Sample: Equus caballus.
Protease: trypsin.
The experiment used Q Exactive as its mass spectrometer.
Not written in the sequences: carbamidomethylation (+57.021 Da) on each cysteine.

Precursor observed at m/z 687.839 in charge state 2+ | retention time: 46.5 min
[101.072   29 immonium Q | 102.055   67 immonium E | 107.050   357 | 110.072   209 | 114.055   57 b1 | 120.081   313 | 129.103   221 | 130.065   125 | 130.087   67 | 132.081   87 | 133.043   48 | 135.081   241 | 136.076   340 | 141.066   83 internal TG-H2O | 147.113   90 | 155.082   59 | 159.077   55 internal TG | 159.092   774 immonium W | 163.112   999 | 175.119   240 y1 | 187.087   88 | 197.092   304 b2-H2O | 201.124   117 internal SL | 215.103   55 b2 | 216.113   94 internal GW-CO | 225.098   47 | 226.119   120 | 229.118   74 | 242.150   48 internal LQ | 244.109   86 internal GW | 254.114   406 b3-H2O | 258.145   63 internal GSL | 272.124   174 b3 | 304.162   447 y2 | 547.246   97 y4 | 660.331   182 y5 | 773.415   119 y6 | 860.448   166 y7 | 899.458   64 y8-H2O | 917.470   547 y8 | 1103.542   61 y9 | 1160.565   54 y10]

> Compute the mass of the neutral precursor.
Subtract 1.00728 from the m/z and multiply the result by 2: 1373.663 Da.

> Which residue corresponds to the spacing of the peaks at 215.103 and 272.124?
The separation is 57.021, consistent with glycine (G) at residue mass 57.021.

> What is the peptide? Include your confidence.
1) [Acetyl]-ATGWGSLLQDER (0.99)